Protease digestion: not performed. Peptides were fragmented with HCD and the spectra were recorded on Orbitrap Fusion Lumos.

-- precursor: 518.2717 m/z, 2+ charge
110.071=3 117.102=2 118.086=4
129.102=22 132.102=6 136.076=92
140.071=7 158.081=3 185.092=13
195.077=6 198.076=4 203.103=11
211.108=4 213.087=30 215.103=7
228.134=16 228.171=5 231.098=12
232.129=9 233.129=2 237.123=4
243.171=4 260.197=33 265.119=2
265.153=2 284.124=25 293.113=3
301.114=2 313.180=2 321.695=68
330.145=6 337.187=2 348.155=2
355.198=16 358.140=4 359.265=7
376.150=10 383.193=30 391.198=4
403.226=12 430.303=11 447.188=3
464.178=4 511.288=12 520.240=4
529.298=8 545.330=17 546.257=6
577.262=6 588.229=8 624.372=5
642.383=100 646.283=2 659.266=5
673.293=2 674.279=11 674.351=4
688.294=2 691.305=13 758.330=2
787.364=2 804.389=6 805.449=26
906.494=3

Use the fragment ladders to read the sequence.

At charge 2+, a precursor m/z of 518.2717 gives a neutral mass of 1034.529 Da.

y ions in order from the C-terminus, measured from water plus a proton (19.018):
y1 132.102: +113.084 = L/I
y2 260.197: +128.095 = K
y3 359.265: +99.068 = V
y4 430.303: +71.038 = A
y5 545.330: +115.027 = D
y6 642.383: +97.053 = P
y7 805.449: +163.066 = Y
y8 906.494: +101.045 = T
Remaining mass between the last y ion and MH+: 129.04 = E

The matching sequence is ETYPDAVKI, which has a calculated mass of 1034.528 Da. These steps cannot tell L from I.

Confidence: secure
Interpreted peaks: y1 = 132.102, y2 = 260.197, y3 = 359.265, y4 = 430.303, y5 = 545.330, y6 = 642.383, y6(2+) = 321.695, y7 = 805.449, y7(2+) = 403.226, y8 = 906.494, b2 = 231.098, y2-17 = 243.171, y6-18 = 624.372, y6-17(2+) = 313.180, b2-18 = 213.087, b3-18 = 376.150, b5-18 = 588.229, b6-18 = 659.266, b7-18 = 758.330, a2 = 203.103, int VK = 228.171, int TY-28 = 237.123, int TY = 265.119, int PDA = 284.124, int PDAV = 383.193, int YPDA = 447.188, int PDAVK = 511.288, immonium Y = 136.076